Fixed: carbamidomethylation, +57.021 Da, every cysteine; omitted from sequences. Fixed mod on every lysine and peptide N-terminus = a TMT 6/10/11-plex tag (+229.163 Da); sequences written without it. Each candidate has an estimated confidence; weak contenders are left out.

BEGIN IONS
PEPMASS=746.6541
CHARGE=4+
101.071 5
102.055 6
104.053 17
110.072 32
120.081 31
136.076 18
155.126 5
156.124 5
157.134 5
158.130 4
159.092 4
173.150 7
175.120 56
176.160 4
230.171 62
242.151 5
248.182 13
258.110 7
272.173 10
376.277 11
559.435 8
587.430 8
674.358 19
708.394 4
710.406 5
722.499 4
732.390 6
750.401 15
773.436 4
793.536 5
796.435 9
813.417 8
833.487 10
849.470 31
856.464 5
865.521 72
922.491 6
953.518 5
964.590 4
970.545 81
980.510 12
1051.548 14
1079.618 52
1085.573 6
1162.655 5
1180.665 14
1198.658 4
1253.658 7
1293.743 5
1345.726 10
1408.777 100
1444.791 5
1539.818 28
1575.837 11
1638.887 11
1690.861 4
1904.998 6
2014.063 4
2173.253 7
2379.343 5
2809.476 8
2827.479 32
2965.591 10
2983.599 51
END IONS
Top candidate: KYDVDTLDMVFLDHWKDR (prob. 99%)
Mods: only the fixed ones | Chemical formula: C128[13C]12H214N29[15N]3O37S | Cleavages seen: 14 of 17 | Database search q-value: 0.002 | Taxon: Homo sapiens | Measured neutral mass: 2982.587 Da | Order not fixed by the main ion series: Y2-D3, W15-D17
Peak assignments:
y1: 175.120
y4: 833.487
y5: 970.545
y6: 1085.573
y7: 1198.658
y8: 1345.726
y9: 1444.791
y10: 1575.837
y11: 1690.861
y13: 1904.998
b1: 587.430
b3: 865.521
b4: 964.590
b5: 1079.618
b6: 1180.665
b7: 1293.743
b8: 1408.777
b9: 1539.818
b10: 1638.887
b13: 2014.063
b17: 2809.476
y5-NH3: 953.518
b6-H2O: 1162.655
a1: 559.435
a2: 722.499
precursor: 2983.599
int DHWK: 796.435
immonium M: 104.053
immonium H: 110.072
immonium F: 120.081
immonium Y: 136.076
immonium W: 159.092
intact tag: 230.171

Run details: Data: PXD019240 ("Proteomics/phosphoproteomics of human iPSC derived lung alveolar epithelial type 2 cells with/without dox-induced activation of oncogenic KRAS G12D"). The sample material stems from Homo sapiens. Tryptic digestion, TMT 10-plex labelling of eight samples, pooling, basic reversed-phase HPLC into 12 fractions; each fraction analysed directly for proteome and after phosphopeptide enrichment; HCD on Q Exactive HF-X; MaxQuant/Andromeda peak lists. The sample: strain: iPSC line with NKX2-1 GFP and SFTPC tdTomato reporters; material: iPSC-derived alveolar epithelial type 2 cells; genotype: doxycycline-inducible KRAS G12D in AAVS1; extract: whole proteome; tmt mix: doxycycline vs vehicle. The proteins were cleaved with trypsin. The instrument in this experiment was Q Exactive HF-X. Where isotope peaks gave a fragment's charge, it was converted to its singly charged m/z.